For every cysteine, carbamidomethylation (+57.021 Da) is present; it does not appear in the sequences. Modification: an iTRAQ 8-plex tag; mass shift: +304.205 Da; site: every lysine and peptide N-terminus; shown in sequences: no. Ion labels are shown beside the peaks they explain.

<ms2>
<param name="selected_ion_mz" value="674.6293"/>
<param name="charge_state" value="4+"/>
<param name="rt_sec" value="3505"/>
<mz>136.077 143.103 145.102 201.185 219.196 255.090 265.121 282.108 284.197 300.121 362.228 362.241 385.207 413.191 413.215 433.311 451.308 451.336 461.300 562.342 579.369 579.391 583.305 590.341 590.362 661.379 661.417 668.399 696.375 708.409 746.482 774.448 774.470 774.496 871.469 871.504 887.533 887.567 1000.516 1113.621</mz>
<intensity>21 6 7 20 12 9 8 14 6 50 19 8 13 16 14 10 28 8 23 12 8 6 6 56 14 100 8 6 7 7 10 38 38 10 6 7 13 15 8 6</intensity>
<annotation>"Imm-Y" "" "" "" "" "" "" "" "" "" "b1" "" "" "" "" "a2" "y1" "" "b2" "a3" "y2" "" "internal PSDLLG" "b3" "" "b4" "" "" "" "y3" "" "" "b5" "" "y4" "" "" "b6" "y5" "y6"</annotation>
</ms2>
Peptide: GVEALIPSDLLGLIEYEQK
Estimated confidence: secure, 99%
Precursor error: -15.7 ppm
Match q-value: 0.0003
From protein: malate dehydrogenase (Ahy_A10g051204, A0A445BC02)

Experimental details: This sample is of Arachis hypogaea origin. Sample details: run type: fraction series; material: shell; extract: high-pH reversed-phase peptide fraction; itraq channels: mixed treatment conditions. Digestion of the proteins employed trypsin. Instrument | TripleTOF 5600.